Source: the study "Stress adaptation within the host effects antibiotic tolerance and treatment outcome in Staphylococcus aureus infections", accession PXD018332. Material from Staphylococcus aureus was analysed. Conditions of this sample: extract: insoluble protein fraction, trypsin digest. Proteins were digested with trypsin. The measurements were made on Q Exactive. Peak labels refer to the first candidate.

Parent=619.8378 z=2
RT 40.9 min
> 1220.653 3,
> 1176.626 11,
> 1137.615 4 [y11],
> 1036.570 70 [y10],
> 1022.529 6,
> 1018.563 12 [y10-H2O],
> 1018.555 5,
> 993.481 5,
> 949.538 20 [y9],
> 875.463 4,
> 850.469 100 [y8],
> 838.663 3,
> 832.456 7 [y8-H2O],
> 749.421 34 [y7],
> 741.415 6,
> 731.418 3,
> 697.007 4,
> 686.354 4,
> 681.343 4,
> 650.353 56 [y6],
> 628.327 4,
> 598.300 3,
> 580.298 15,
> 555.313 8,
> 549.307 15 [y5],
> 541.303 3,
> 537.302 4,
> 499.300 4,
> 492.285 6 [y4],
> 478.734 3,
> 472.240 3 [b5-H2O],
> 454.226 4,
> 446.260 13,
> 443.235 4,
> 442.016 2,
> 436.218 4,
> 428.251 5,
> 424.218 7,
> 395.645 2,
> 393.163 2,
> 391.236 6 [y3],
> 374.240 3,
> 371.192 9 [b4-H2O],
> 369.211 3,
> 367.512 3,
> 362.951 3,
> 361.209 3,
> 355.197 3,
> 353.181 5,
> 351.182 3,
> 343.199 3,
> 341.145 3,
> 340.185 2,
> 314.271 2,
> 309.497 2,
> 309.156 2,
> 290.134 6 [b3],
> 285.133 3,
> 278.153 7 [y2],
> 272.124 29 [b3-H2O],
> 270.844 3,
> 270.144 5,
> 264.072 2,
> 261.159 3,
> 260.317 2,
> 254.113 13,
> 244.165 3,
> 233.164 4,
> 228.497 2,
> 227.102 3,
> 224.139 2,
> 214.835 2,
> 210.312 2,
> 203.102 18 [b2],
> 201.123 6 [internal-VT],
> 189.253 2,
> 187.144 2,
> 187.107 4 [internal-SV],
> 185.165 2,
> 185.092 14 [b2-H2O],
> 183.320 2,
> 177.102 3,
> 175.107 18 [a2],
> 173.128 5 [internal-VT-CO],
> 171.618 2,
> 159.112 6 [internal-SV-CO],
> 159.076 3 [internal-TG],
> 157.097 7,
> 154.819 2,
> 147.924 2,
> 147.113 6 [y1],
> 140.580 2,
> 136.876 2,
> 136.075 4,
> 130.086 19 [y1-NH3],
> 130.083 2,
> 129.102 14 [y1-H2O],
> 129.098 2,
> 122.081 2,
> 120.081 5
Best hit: TTSVTVTGTLMK
Probability: 0.99
Modifications: none; Share of listed intensity explained: 64%; Backbone bonds with an ion: 11 of 11; Order not shown by the fragments: none